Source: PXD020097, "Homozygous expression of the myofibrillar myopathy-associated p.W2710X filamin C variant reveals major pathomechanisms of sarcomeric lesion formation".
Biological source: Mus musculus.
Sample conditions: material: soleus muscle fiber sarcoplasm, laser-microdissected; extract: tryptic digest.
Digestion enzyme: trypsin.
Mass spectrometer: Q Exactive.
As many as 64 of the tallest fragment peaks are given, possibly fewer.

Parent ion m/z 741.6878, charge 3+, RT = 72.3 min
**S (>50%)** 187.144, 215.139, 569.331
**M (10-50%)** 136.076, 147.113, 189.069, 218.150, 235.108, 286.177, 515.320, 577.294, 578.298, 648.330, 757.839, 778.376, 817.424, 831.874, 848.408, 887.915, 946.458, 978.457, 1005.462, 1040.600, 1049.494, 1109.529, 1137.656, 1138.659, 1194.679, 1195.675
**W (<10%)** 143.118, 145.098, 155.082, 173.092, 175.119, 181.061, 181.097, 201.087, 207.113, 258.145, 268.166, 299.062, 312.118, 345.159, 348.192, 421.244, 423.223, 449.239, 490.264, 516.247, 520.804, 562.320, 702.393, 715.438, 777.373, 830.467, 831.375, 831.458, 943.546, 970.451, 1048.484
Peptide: none found
Precursor neutral mass: 2222.042 Da